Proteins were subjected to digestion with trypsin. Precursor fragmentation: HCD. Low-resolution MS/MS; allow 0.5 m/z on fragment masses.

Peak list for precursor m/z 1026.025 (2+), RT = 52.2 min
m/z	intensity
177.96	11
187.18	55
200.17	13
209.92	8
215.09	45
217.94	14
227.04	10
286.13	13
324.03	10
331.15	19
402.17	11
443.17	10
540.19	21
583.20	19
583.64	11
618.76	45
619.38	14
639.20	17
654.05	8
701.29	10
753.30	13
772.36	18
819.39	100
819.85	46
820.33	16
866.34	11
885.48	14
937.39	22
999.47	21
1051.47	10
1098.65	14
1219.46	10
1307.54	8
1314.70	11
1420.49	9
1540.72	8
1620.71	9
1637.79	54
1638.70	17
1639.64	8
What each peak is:
217.94: y2 +AK
331.15: y3 +L
402.17: y4 +A
701.29: y7 +NNA
772.36: y8 +A
885.48: y9 +L
999.47: y10 +N
1098.65: y11 +V
1314.70: y13 +TD
1540.72: y15 +PE
1637.79: y16 +P
819.39: y16++
215.09: b2 +DV
286.13: b3 +A
200.17: y2-H2O
1620.71: y16-NH3
187.18: a2
1638.70: y16 isotope
Peptide: DVAQPPETDVNLANNAALAK [firm, 99%]
Modified residues: none
Formula: C87H143N25O32
Calculated mass: 2050.0331 Da
Bonds covered: 13 of 19
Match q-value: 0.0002
Observed mass: 2050.035 Da